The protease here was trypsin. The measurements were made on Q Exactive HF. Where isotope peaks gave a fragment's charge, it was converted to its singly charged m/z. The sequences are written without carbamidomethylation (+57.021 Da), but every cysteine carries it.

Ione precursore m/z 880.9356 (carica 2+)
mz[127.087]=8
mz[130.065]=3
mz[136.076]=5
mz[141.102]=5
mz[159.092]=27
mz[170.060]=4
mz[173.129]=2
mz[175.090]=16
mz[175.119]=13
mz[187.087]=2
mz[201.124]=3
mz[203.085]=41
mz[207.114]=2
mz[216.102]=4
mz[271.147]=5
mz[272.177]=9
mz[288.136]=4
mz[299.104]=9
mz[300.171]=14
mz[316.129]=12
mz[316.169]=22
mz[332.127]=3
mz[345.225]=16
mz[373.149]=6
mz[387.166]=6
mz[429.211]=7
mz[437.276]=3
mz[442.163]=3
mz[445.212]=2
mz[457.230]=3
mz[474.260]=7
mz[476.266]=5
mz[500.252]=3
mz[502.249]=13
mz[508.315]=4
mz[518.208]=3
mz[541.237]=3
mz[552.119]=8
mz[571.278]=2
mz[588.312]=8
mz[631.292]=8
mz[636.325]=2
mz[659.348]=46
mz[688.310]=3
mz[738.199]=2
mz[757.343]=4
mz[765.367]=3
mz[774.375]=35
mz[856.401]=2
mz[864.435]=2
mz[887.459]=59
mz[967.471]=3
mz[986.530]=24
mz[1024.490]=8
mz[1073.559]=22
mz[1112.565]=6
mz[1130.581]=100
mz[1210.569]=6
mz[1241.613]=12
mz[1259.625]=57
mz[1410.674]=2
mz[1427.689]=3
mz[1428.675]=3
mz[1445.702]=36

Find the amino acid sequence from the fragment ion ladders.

For the precursor at m/z 880.9356 in charge state 2+, the neutral mass is 1759.857 Da.

y ions: C-terminus first, starting mass water plus a proton (19.018):
y1 175.119: +156.101 = R
y3 345.225: +170.106 = a gap that may be A + V, or G + L/I (this step gives no order)
y5 588.312: +243.087 = a gap that may be D + Q, or E + N, or G + W (this step gives no order)
y6 659.348: +71.036 = A
y7 774.375: +115.027 = D
y8 887.459: +113.084 = L/I
y9 986.530: +99.071 = V
y10 1073.559: +87.029 = S
y11 1130.581: +57.022 = G
y12 1259.625: +129.044 = E
y13 1445.702: +186.077 = W
Gap from the last y ion to MH+: 315.16 = a stretch of undetermined residues

Starting from a proton (1.007), the b series reads from the N-terminus:
b2 203.085: +202.078 = a gap that may be A + M, or D + S, or T + T (this step gives no order)
b3 316.169: +113.084 = L/I
b4 502.249: +186.080 = W
b5 631.292: +129.043 = E
b6 688.310: +57.018 = G

Combined: [202.078 Da]LWEGSVLDA[243.087 Da][170.106 Da]R. These steps give only the mass of each gap. I and L are not distinguished.

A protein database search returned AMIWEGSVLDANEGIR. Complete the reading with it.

The gap of 202.078 is AM, calculated 202.078.
The gap of 243.087 is NE, calculated 243.086.
The gap of 170.106 is GI, calculated 170.106.
The peptide's calculated mass is 1759.856 Da.

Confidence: 0.99
What each peak is: 159.092 imm W; 175.090 a(2); 175.119 y(1); 203.085 b(2); 272.177 internal IW-CO; 288.136 internal WE-CO; 300.171 internal IW; 316.129 internal WE; 316.169 b(3); 345.225 y(3); 373.149 internal WEG; 429.211 internal IWE; 502.249 b(4); 571.278 y(5)-NH3; 588.312 y(5); 631.292 b(5); 659.348 y(6); 688.310 b(6); 774.375 y(7); 856.401 b(8)-H2O; 887.459 y(8); 986.530 y(9); 1073.559 y(10); 1112.565 y(11)-H2O; 1130.581 y(11); 1241.613 y(12)-H2O; 1259.625 y(12); 1427.689 y(13)-H2O; 1428.675 y(13)-NH3; 1445.702 y(13)